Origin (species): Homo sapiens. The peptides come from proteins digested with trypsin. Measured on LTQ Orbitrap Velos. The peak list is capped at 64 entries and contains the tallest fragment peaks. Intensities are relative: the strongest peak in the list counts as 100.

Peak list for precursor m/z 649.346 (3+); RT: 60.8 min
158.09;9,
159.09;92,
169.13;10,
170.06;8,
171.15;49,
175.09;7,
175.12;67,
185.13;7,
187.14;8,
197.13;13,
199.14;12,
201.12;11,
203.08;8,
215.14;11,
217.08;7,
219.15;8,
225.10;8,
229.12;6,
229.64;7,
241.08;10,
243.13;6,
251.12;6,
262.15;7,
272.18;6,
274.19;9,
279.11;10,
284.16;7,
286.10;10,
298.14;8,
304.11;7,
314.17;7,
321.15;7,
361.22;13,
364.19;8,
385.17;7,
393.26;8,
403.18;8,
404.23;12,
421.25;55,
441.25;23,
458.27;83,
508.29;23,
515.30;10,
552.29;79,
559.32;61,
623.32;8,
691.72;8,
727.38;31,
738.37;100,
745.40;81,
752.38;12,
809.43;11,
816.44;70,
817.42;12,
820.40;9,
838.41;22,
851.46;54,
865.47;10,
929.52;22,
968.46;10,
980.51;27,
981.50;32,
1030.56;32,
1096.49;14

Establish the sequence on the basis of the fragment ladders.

Neutral precursor mass: 1945.016 Da, from m/z 649.346 at charge 3+.

y ladder from the C-terminus, baseline water + proton = 19.018:
y1 175.12: +156.10 = R
y2 262.15: +87.03 = S
y3 361.22: +99.07 = V
y4 458.27: +97.05 = P
y5 559.32: +101.05 = T
y6 745.40: +186.08 = W
y7 816.44: +71.04 = A
y8 929.52: +113.08 = L/I
y9 1030.56: +101.04 = T
Remaining mass between the last y ion and MH+: 915.46 = a gap of unknown composition

For the b series, read from the N-terminus and start from a proton (1.007):
b2 199.14: +198.13 = maybe V + V
b3 314.17: +115.03 = D

The complement of y 1030.56 lies 602.30 from b 314.17: a gap of unknown composition

These singly charged ions give only part of the sequence: <gap 198.13>D<gap 602.30>TLAWTPVSR. L = Leu or Ile.

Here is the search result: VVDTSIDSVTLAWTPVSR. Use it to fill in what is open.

- VV: calculated 198.137, observed 198.13
- TSIDSV: calculated 602.291, observed 602.30
The whole peptide comes to 1945.016 Da, against 1945.016 measured.

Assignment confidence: very strong, 99%
Annotation: 175.12 (y1+); 262.15 (y2+); 361.22 (y3+); 458.27 (y4+); 229.64 (y4++); 559.32 (y5+); 745.40 (y6+); 816.44 (y7+); 929.52 (y8+); 1030.56 (y9+); 199.14 (b2+); 314.17 (b3+); 158.09 (y1-NH3+); 441.25 (y4-NH3+); 727.38 (y6-H2O+); 171.15 (a2+); 169.13 (internal-PV-CO); 185.13 (internal-LA); 187.14 (internal-TL-CO); 197.13 (internal-PV); 201.12 (internal-SI); 215.14 (internal-TL); 217.08 (internal-DT); 229.12 (internal-ID); 284.16 (internal-PVS); 403.18 (internal-VDTS); 159.09 (W immonium)
Likely interfering peptide: IGLHSDSQEELWMFVR/3 at m/z 649.65, with 274.19 (y2+); 421.25 (b4+); 508.29 (b5+); 552.29 (y4+); 738.37 (y5+); 851.46 (y6+); 1096.49 (b10+)